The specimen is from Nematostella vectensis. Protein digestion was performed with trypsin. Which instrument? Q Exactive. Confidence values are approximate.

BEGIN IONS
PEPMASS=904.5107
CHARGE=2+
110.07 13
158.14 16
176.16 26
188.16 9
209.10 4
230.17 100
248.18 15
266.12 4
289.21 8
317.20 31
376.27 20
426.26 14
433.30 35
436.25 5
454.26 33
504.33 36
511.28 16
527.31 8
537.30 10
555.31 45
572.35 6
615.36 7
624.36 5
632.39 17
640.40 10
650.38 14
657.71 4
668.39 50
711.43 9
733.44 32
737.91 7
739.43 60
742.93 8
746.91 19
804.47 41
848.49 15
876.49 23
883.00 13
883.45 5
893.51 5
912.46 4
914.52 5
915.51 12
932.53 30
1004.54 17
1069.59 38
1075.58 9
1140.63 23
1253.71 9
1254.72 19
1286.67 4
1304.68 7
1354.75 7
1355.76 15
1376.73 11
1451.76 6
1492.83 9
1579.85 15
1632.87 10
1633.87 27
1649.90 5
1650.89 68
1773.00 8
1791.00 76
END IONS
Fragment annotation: y1 376.27, y2 433.30, y3 504.33, y4 632.39, y5 733.44, y6 804.47, y7 932.53, y8 1069.59, y9 1140.63, y10 1253.71, y11 1354.75, b1 317.20, b2 454.26, b3 555.31, b4 668.39, b5 739.43, b6 876.49, b7 1004.54, b8 1075.58, b10 1304.68, y4-NH3 615.36, y7-H2O 914.52, y7-NH3 915.51, b2-H2O 436.25, b3-H2O 537.30, b4-H2O 650.38, b10-H2O 1286.67, a1 289.21, a2 426.26, a3 527.31, a4 640.40, a5 711.43, a6 848.49, internal AH 209.10, internal HQ 266.12, immonium H 110.07, cleaved tag 230.17
Peptide call: [+229.1629]-SHTLAHQATQAGK[+229.1629] (confidence 0.99)
Theoretical neutral mass: 1807.0106 Da
Precursor mass error: -2.1 ppm
Explained intensity: 65%
Measured neutral mass: 1807.007 Da
Residues whose order the peaks leave open: none